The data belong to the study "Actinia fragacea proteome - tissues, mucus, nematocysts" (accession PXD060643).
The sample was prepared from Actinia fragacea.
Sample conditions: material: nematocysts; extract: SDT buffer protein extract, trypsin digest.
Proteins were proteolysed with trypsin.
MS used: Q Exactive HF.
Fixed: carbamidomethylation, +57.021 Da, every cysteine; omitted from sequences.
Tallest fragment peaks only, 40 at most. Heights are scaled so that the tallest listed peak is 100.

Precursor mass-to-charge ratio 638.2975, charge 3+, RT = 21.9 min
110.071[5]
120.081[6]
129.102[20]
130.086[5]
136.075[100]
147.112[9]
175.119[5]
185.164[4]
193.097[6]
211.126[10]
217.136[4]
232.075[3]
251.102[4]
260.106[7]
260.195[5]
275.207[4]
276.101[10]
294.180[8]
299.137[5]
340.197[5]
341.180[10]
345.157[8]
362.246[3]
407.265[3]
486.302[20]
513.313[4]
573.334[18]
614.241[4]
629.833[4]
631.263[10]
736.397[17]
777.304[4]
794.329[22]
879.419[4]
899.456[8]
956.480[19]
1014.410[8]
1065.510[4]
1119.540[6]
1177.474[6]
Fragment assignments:
129.10 y1-H2O
130.09 y1-NH3
136.08 imm(Y)
147.11 y1
251.10 int. YS
275.21 y2
340.20 int. PNK
486.30 y4
573.33 y5
614.24 b6-NH3
631.26 b6
736.40 y6
777.30 b7-NH3
794.33 b7
899.46 y7
956.48 y8
1014.41 b9
1119.54 y9
1177.47 b10
Top candidate: KEDNSGYYGYYSPNKK
Confidence: very strong
Mods: none | Elemental formula: C86H121N21O29 | Mass error: +3.5 ppm | Matched intensity: 71% | Backbone bonds with an ion: 9 of 15 | Observed mass: 1911.871 Da | Order taken from the database: K1-G6, P13-N14